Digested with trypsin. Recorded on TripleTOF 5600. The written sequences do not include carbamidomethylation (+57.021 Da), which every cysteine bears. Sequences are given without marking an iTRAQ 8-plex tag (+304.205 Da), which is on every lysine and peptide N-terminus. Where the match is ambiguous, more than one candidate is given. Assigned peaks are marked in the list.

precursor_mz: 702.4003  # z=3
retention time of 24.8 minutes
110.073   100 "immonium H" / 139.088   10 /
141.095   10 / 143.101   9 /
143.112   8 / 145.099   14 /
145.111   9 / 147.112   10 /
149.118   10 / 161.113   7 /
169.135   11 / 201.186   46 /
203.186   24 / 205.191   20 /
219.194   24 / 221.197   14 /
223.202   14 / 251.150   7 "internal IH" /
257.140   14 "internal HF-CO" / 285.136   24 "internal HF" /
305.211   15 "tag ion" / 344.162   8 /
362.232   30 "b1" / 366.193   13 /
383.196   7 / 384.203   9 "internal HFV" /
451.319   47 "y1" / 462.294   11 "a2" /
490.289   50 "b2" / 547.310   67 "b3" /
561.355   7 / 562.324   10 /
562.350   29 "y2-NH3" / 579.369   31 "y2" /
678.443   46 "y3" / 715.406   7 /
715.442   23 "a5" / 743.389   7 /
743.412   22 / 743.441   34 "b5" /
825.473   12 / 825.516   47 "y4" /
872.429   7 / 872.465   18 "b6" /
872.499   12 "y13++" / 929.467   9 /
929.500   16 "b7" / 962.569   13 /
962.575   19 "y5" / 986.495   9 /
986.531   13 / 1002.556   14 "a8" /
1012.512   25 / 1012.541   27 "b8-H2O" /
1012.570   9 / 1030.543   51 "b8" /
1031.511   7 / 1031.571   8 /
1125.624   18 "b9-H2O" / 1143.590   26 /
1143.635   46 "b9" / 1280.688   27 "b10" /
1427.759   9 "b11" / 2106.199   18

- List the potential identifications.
    GQGPVEGTIHFVQK, probability 99%